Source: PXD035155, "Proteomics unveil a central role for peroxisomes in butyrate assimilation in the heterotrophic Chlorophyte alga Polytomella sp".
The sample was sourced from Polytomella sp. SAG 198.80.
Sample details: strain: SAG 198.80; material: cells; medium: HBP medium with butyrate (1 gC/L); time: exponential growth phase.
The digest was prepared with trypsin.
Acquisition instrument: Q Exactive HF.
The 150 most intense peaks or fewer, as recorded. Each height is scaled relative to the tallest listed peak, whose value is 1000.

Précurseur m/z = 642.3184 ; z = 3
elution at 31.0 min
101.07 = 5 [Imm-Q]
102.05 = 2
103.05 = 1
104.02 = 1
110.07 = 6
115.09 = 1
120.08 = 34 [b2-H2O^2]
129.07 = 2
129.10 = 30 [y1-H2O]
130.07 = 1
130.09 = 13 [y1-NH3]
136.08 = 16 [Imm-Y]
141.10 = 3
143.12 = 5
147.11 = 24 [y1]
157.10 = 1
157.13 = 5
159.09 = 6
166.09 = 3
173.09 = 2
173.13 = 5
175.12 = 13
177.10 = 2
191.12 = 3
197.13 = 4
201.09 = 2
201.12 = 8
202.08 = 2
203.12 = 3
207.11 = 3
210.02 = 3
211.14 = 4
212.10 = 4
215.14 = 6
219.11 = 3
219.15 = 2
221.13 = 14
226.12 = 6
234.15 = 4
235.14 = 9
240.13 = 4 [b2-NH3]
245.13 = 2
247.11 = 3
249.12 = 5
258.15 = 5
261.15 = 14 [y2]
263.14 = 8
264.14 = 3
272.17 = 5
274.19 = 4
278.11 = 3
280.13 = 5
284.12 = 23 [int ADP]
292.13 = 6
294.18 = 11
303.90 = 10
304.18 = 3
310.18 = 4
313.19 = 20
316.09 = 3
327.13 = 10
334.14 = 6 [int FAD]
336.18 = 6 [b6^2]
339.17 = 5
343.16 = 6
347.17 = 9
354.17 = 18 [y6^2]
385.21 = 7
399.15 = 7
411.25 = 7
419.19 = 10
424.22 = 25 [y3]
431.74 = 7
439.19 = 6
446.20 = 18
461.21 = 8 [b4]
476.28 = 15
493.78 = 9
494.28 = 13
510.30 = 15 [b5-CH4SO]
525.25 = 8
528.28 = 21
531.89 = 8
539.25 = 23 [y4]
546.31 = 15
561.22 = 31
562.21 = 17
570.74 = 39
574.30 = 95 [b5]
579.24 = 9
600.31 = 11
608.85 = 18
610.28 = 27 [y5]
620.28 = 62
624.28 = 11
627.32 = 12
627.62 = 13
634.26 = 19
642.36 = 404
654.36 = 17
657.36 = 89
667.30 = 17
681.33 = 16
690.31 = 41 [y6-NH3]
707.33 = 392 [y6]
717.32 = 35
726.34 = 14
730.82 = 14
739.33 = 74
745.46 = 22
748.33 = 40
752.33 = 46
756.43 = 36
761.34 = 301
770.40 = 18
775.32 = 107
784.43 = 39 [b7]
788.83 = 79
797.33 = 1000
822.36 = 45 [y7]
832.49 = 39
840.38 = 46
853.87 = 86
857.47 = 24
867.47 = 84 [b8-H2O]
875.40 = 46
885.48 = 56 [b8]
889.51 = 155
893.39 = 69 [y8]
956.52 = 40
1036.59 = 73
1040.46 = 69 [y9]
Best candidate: KQGM(+15.99)LPLTFADPADYNK
Assignment confidence: very high, 99%
PTMs: oxidation on M4; Molecular formula: C86H133N21O27S; Monoisotopic mass: 1923.9400 Da; Share of listed intensity explained: 25%; Order taken from the database: K1-M4